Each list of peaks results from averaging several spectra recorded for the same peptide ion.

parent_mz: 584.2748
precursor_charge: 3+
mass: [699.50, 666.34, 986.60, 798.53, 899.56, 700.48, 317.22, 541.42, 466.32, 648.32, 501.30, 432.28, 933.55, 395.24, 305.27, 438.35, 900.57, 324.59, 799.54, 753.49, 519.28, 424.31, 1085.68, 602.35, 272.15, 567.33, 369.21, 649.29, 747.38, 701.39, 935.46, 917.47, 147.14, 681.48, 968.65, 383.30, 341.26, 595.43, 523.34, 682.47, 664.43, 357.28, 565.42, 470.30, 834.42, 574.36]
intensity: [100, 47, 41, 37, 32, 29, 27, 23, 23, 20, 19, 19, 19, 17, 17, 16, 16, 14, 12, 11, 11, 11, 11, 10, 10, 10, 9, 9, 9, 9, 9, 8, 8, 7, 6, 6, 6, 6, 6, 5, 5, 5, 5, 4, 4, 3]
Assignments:
147.14 → y1
305.27 → y3
317.22 → b3
383.30 → b7++
424.31 → y4-H2O
432.28 → b4
501.30 → b5-H2O
519.28 → b5
523.34 → y5-H2O
541.42 → y5
595.43 → y6-NH3
648.32 → b6-H2O
649.29 → b6-H2O 13C
666.34 → b6
681.48 → y7-H2O
699.50 → y7
700.48 → y7 13C
747.38 → b7-H2O
798.53 → y8
799.54 → y8 13C
834.42 → b8-H2O
899.56 → y9
900.57 → y9 13C
935.46 → b9-H2O
968.65 → y10-H2O
986.60 → y10
1085.68 → y11
Match: C[+57.0215]GVDSM[+15.9949]VSTVSAVHASK
Match confidence: confident, 99%
Mods: carbamidomethylation on C1 and oxidation on M6; Theoretical neutral mass: 1749.8026 Da; Intensity explained: 74%; Bonds covered: 11 of 16; From protein: Cysteine proteinase 1 (CCP1, Q10716); Protein's organism: Zea mays

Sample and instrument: The analysed material came from Zea mays. The peptide ions were fragmented by HCD. Fragment masses are of low resolution, good to about 0.5 m/z.